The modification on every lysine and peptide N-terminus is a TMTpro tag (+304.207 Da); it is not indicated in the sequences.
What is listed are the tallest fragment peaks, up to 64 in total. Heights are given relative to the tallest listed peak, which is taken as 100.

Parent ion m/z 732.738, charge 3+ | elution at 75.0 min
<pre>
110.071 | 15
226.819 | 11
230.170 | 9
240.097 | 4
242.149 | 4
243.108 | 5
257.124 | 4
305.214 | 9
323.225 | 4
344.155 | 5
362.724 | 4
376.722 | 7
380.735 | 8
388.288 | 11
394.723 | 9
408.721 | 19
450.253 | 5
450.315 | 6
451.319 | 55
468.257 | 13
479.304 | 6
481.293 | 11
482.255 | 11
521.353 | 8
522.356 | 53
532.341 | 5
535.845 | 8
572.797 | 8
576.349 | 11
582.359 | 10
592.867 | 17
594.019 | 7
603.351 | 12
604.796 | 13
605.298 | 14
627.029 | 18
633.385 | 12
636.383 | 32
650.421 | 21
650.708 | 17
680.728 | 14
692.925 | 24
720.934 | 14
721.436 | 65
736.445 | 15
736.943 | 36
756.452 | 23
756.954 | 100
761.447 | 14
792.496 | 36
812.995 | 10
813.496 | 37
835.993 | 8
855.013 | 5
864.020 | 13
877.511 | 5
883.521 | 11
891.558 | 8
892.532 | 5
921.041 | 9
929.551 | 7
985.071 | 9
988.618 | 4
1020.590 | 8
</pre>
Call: VAGM[+15.9949]HFMNPVPLMK
Conf.: 99%
Intensity explained: 20%
Backbone bonds with an ion: 8 of 13
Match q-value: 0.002
Protein match: 3-hydroxybutyryl-CoA dehydrogenase (Bd1850, Q6MM00)
Position in protein: 136-149
Organism: Bdellovibrio bacteriovorus
Precursor neutral mass: 2195.192 Da
What each peak is:
<pre>
110.071 | 15 immonium H
226.819 | 11 n/a
230.170 | 9 n/a
240.097 | 4 n/a
242.149 | 4 n/a
243.108 | 5 n/a
257.124 | 4 n/a
305.214 | 9 whole tag
323.225 | 4 n/a
344.155 | 5 n/a
362.724 | 4 n/a
376.722 | 7 n/a
380.735 | 8 n/a
388.288 | 11 n/a
394.723 | 9 n/a
408.721 | 19 b5^2+
450.253 | 5 n/a
450.315 | 6 n/a
451.319 | 55 y1
468.257 | 13 n/a
479.304 | 6 n/a
481.293 | 11 n/a
482.255 | 11 b6^2+
521.353 | 8 n/a
522.356 | 53 n/a
532.341 | 5 b3
535.845 | 8 n/a
572.797 | 8 n/a
576.349 | 11 n/a
582.359 | 10 y2
592.867 | 17 n/a
594.019 | 7 n/a
603.351 | 12 n/a
604.796 | 13 b8^2+
605.298 | 14 b8^2+ isotope
627.029 | 18 n/a
633.385 | 12 n/a
636.383 | 32 n/a
650.421 | 21 n/a
650.708 | 17 n/a
680.728 | 14 n/a
692.925 | 24 n/a
720.934 | 14 n/a
721.436 | 65 n/a
736.445 | 15 n/a
736.943 | 36 n/a
756.452 | 23 n/a
756.954 | 100 n/a
761.447 | 14 n/a
792.496 | 36 y4
812.995 | 10 n/a
813.496 | 37 n/a
835.993 | 8 n/a
855.013 | 5 n/a
864.020 | 13 n/a
877.511 | 5 n/a
883.521 | 11 n/a
891.558 | 8 y5
892.532 | 5 n/a
921.041 | 9 n/a
929.551 | 7 n/a
985.071 | 9 n/a
988.618 | 4 y6
1020.590 | 8 n/a
</pre>

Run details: The sample under study is from Bdellovibrio bacteriovorus HD100. The sample: strain: HD100 and K-12 MG1655; material: cell pellet; genotype: wild type; medium: Ca/HEPES buffer. Enzyme used for proteolysis: trypsin. The data come from Orbitrap Fusion Lumos.